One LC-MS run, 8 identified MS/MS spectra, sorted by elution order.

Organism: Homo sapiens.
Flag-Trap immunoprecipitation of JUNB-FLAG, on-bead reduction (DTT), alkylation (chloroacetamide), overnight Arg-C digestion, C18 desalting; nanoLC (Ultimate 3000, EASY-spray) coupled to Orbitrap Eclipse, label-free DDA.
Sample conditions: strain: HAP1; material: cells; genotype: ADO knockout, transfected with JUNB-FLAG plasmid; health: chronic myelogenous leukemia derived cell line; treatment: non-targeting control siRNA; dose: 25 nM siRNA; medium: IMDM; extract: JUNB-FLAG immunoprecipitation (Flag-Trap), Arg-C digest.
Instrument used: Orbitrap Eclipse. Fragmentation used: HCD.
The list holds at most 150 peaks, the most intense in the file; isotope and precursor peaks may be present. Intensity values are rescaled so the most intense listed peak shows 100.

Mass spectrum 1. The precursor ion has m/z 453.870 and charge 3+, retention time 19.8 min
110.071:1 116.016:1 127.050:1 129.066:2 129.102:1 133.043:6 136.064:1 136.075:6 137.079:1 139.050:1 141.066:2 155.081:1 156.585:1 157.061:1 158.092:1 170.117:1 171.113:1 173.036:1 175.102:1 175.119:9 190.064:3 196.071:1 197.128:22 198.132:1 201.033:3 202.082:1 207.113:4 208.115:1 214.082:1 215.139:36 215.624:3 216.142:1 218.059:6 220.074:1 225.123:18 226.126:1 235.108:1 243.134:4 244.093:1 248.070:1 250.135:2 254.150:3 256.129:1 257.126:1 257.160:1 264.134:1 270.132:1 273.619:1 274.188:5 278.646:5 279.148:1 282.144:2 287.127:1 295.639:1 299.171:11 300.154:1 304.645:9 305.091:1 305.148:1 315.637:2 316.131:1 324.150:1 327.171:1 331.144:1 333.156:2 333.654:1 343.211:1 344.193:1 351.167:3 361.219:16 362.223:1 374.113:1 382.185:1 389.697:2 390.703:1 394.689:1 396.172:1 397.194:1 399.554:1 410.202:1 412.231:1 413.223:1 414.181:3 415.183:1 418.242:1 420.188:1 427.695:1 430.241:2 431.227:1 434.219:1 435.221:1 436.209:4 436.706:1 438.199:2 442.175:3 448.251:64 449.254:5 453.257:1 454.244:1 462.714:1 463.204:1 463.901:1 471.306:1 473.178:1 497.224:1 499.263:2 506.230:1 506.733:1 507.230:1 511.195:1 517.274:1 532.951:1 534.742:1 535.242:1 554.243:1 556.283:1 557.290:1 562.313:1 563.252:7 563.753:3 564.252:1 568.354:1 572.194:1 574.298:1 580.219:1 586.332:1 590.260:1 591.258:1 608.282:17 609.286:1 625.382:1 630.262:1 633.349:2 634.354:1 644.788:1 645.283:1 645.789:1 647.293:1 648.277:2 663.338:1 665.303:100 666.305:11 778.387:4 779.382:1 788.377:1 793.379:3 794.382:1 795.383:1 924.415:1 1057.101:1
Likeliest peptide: AYGGSMC(+57.02)AKC(+57.02)VR (90%)
Modified residues: carbamidomethylation on C7 and carbamidomethylation on C10
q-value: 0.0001
Species: Homo sapiens
Neutral mass: 1358.588 Da
Ions assigned: [(175.119, "y1"), (563.252, "y10++"), (136.075, "imm. Y"), (133.043, "imm. C(cam)"), (274.188, "y2"), (207.113, "a2"), (793.379, "y6"), (563.753, "y10++ isotope"), (633.349, "y5"), (462.714, "y7++"), (562.313, "y4"), (564.252, "y10++ 2nd isotope"), (397.194, "y6++"), (534.742, "y9++"), (257.160, "y2-NH3"), (794.382, "y6 isotope"), (434.219, "y3"), (506.230, "y8++"), (535.242, "y9++ isotope"), (924.415, "y7"), (634.354, "y5 isotope"), (331.144, "b4-H2O"), (554.243, "y10-H2O++"), (644.788, "y11++"), (795.383, "y6 2nd isotope"), (235.108, "b2"), (264.134, "a3"), (506.733, "y8++ isotope"), (208.115, "a2 isotope"), (158.092, "y1-NH3"), (507.230, "y8++ 2nd isotope"), (137.079, "imm. Y isotope"), (497.224, "y8-H2O++"), (435.221, "y3 isotope")]
Likely interfering peptide: ELGC(+57.02)SSVR [z=2] - b2 243.134, b3 300.154, y3 361.219, y4 448.251, y5 608.282, y6 665.303, y7 778.387

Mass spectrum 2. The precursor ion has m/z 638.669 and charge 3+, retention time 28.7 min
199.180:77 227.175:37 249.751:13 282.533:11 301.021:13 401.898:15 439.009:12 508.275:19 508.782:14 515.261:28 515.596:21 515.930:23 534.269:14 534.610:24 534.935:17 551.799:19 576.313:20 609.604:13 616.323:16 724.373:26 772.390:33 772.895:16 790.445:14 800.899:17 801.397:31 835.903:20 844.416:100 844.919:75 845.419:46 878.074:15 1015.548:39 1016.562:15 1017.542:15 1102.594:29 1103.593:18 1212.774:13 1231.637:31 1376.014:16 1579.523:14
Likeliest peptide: LLSGPSQESPQTLGKESR (90%)
Modified residues: none
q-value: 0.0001
Species: Homo sapiens
Neutral mass: 1912.985 Da
Ions assigned: [(844.416, "y16++"), (199.180, "a2"), (844.919, "y16++ isotope"), (845.419, "y16++ 2nd isotope"), (1015.548, "y9"), (227.175, "b2"), (772.390, "y14++"), (1231.637, "y11"), (801.397, "y15++ isotope"), (1102.594, "y10"), (835.903, "y16-NH3++"), (576.313, "y5"), (508.275, "y9++"), (551.799, "y10++"), (1103.593, "y10 isotope"), (800.899, "y15++"), (772.895, "y14++ isotope"), (616.323, "y11++"), (790.445, "y7"), (508.782, "y9++ isotope"), (534.269, "y15+++")]

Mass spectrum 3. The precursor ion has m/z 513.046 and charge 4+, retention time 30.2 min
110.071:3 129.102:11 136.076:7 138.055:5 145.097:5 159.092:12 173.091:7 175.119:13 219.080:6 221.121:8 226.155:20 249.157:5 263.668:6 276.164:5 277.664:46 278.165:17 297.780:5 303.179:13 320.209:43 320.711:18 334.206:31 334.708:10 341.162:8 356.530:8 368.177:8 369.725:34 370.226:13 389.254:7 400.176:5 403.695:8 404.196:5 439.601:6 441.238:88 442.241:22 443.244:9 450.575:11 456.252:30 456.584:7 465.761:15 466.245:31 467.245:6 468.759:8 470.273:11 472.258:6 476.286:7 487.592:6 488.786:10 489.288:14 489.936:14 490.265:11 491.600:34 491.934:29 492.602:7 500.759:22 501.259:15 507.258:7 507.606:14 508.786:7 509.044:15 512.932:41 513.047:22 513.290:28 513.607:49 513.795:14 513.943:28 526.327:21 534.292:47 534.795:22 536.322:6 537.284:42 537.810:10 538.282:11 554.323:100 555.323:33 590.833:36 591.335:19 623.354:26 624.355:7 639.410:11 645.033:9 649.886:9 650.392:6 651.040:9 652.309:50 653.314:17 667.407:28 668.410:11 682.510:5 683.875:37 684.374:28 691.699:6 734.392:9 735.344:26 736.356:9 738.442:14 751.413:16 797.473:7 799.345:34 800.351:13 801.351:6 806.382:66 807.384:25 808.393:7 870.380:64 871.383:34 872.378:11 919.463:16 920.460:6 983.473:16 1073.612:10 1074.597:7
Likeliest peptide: VLRENGKYIPKQSFLTR (90%)
Modified residues: none
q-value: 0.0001
Species: Homo sapiens
Neutral mass: 2048.155 Da
Ions assigned: [(554.323, "b14+++"), (623.354, "y5"), (513.047, "precursor++++"), (751.413, "y6"), (175.119, "y1"), (303.179, "y5-H2O++"), (1073.612, "b9"), (488.786, "y8++"), (649.886, "b11++"), (734.392, "y6-NH3"), (624.355, "y5 isotope"), (508.786, "precursor-NH3++++"), (136.076, "imm. Y"), (389.254, "y3"), (797.473, "b7"), (476.286, "b12+++"), (536.322, "y4"), (472.258, "b8-NH3++"), (650.392, "b11++ isotope"), (276.164, "y2")]
Likely interfering peptide: RFHLIAM(+15.99)DAYQR [z=3] - b3 441.238, y3 466.245, y4 537.284, y5 652.309, b5 667.407, b6 738.442, y6 799.345, y7 870.380, y8 983.473

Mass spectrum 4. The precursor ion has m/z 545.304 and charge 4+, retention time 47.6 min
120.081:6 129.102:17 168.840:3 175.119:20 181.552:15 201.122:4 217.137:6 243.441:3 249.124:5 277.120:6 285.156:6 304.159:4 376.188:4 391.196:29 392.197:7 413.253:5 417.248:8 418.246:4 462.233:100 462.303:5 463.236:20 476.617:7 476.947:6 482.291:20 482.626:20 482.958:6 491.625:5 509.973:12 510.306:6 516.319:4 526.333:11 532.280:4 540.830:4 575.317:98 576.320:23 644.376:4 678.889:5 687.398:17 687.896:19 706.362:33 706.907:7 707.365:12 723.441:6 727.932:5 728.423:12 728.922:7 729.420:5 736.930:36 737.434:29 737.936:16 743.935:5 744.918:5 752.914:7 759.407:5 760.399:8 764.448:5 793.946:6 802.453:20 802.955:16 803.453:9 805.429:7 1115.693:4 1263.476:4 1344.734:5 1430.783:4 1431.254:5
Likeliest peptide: KNGIIKTDKVFEVMLATDR (90%)
Modified residues: none
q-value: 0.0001
Species: Homo sapiens
Neutral mass: 2177.187 Da
Ions assigned: [(462.233, "y4"), (575.317, "y5"), (736.930, "b13++"), (706.362, "y6"), (391.196, "y3"), (737.434, "b13++ isotope"), (576.320, "y5 isotope"), (802.453, "b14++"), (175.119, "y1"), (463.236, "y4 isotope"), (687.896, "b12++ isotope"), (687.398, "b12++"), (802.955, "b14++ isotope"), (737.936, "b13++ 2nd isotope"), (707.365, "y6 isotope"), (728.423, "b13-NH3++"), (526.333, "b5"), (803.453, "b14++ 2nd isotope"), (728.922, "b13-NH3++ isotope"), (392.197, "y3 isotope"), (805.429, "y7"), (120.081, "imm. F"), (285.156, "internal NGI"), (277.120, "internal FE"), (793.946, "b14-NH3++"), (678.889, "b12-NH3++"), (249.124, "internal FE-CO"), (413.253, "b4"), (729.420, "b13-NH3++ 2nd isotope"), (727.932, "b13-H2O++"), (491.625, "b13+++"), (376.188, "internal VFE"), (540.830, "b10-NH3++")]

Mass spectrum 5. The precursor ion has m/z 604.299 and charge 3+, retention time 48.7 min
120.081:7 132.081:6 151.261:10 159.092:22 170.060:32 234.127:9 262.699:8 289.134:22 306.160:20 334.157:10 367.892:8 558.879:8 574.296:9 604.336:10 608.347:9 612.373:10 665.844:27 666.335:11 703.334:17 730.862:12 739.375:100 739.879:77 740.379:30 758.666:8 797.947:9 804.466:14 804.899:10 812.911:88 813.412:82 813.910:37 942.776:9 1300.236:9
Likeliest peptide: WFFTREQLENTPSR (90%)
Modified residues: none
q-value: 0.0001
Species: Homo sapiens
Neutral mass: 1809.875 Da
Ions assigned: [(739.375, "y12++"), (812.911, "y13++"), (813.412, "y13++ isotope"), (739.879, "y12++ isotope"), (813.910, "y13++ 2nd isotope"), (740.379, "y12++ 2nd isotope"), (665.844, "y11++"), (159.092, "imm. W"), (306.160, "a2"), (703.334, "y6"), (730.862, "y12-NH3++"), (334.157, "b2"), (574.296, "y5"), (120.081, "imm. F")]

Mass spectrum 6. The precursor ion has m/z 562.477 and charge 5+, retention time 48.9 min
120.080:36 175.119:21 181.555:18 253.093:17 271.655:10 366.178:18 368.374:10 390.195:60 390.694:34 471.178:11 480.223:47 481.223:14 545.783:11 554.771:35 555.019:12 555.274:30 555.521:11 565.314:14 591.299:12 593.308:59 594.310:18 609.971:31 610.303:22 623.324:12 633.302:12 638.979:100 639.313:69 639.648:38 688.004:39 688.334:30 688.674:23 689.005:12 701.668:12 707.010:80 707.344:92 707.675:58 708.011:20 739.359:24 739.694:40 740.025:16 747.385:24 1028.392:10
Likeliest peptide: DHINLPGFSGQNPLRGPNDERFGDR (90%)
Modified residues: none
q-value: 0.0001
Species: Homo sapiens
Neutral mass: 2807.349 Da
Ions assigned: [(638.979, "y17+++"), (707.344, "y19+++ isotope"), (707.010, "y19+++"), (639.313, "y17+++ isotope"), (390.195, "y6++"), (593.308, "b5"), (707.675, "y19+++ 2nd isotope"), (480.223, "b4"), (739.694, "y20+++ isotope"), (688.004, "y18+++"), (639.648, "y17+++ 2nd isotope"), (120.080, "imm. F"), (390.694, "y6++ isotope"), (609.971, "y16+++"), (688.334, "y18+++ isotope"), (739.359, "y20+++"), (747.385, "b7"), (688.674, "y18+++ 2nd isotope"), (610.303, "y16+++ isotope"), (175.119, "y1"), (708.011, "y19+++ 3rd isotope"), (594.310, "b5 isotope"), (366.178, "b3"), (253.093, "b2"), (740.025, "y20+++ 2nd isotope"), (565.314, "a5"), (481.223, "b4 isotope"), (689.005, "y18+++ 3rd isotope")]

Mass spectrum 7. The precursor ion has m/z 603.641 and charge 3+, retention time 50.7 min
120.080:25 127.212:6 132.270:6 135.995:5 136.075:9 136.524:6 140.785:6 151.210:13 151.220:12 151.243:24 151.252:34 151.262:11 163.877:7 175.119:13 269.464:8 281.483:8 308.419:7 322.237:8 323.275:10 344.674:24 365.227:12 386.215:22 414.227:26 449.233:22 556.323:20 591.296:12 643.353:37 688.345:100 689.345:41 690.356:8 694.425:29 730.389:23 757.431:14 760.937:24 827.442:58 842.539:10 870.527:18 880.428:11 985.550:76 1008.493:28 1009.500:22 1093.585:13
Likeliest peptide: YFLREGNQIPGFPDR (90%)
Modified residues: none
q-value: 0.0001
Species: Homo sapiens
Neutral mass: 1807.901 Da
Ions assigned: [(688.345, "y6"), (689.345, "y6 isotope"), (1008.493, "b8"), (120.080, "imm. F"), (344.674, "y6++"), (1009.500, "b8 isotope"), (175.119, "y1"), (591.296, "y5"), (880.428, "b7"), (136.075, "imm. Y")]

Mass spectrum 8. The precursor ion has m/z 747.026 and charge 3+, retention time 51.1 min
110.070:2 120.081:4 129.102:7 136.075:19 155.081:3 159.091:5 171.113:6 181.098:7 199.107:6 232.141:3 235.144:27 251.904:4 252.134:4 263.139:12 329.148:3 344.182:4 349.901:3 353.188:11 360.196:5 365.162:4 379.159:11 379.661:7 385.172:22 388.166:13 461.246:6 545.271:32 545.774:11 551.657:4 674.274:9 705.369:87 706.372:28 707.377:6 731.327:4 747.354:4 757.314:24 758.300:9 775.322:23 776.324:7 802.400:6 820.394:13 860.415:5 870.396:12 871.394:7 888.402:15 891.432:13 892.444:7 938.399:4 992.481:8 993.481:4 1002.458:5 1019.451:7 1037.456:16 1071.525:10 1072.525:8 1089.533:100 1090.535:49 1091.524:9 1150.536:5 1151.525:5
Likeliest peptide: YVPGSSGSSNTLPTADPFTGAGR (90%)
Modified residues: none
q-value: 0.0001
Species: Homo sapiens
Neutral mass: 2238.056 Da
Ions assigned: [(1089.533, "y11"), (705.369, "y7"), (1090.535, "y11 isotope"), (545.271, "y11++"), (706.372, "y7 isotope"), (235.144, "a2"), (385.172, "internal PTAD"), (136.075, "imm. Y"), (1037.456, "b11"), (891.432, "y9"), (820.394, "y8"), (263.139, "b2"), (353.188, "y7++"), (545.774, "y11++ isotope"), (1071.525, "y11-H2O"), (992.481, "y10"), (1072.525, "y11-H2O isotope"), (1019.451, "b11-H2O"), (181.098, "internal PT-H2O"), (199.107, "internal PT"), (171.113, "internal PT-CO"), (461.246, "y5"), (707.377, "y7 2nd isotope"), (1150.536, "b12"), (360.196, "b3"), (993.481, "y10 isotope"), (344.182, "y7-H2O++"), (120.081, "imm. F"), (329.148, "internal PGSS"), (232.141, "y2"), (155.081, "internal PG")]